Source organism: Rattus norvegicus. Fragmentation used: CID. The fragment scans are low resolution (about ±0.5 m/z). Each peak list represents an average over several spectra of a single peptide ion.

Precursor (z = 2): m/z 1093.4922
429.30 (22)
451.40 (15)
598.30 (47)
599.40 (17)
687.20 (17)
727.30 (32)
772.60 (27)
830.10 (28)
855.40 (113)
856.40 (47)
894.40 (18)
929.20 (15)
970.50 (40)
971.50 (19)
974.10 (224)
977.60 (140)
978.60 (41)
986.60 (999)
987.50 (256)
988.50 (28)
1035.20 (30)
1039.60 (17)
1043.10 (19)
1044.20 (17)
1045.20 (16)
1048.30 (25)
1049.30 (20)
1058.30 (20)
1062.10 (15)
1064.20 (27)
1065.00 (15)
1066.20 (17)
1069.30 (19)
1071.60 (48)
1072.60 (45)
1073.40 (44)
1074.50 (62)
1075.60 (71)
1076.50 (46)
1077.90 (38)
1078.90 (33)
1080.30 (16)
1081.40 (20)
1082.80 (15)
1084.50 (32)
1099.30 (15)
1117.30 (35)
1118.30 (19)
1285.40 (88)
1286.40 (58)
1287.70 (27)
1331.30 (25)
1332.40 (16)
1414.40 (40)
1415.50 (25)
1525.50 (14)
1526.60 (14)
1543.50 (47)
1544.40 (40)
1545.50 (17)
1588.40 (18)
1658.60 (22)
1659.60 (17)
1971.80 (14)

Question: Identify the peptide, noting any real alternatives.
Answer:
1. TLPSEDEEGEEDKEFYLR - 99%

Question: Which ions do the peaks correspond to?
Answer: y16²⁺ at 986.60; y16-H2O²⁺ at 977.60; y6 at 855.40; y10 at 1285.40; y10 M+1 at 1286.40; y4 at 598.30; y6 M+1 at 856.40; y12 at 1543.50; y12 M+1 at 1544.40; y7 at 970.50; y11 at 1414.40; prec-H2O²⁺ at 1084.50; y5 at 727.30; y13²⁺ at 830.10; y11 M+1 at 1415.50; b12 at 1331.30; y13 at 1658.60; y7 M+1 at 971.50; y4 M+1 at 599.40; y13 M+1 at 1659.60; b12 M+1 at 1332.40